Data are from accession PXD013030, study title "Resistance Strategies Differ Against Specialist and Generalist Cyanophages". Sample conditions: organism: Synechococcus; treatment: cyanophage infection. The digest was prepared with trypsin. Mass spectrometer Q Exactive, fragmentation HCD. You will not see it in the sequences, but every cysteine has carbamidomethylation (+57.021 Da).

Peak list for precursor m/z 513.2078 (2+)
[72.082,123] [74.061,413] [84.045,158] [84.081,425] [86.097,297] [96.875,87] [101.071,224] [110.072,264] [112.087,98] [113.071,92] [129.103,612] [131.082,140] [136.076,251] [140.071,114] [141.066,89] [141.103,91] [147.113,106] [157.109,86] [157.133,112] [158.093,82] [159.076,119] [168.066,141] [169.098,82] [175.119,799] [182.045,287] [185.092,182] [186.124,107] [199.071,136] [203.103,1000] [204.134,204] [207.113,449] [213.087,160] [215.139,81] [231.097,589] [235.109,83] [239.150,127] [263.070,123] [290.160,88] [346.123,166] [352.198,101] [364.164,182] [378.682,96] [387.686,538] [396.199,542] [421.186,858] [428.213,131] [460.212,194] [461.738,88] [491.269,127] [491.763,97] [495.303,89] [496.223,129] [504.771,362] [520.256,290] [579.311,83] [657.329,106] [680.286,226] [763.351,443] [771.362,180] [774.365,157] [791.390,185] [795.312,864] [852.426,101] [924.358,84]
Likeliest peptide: DM[Oxidation]GGTCVNR
Confidence in the match: 80%
Runners-up: none in contention
Observed mass: 1024.401 Da
Peak assignments:
mz,ion
72.082,imm(V)
74.061,imm(T)
112.087,imm(R-17)
157.109,y(1)-18
158.093,y(1)-17
175.119,y(1)
199.071,b(2)-64
263.070,b(2)
763.351,y(7)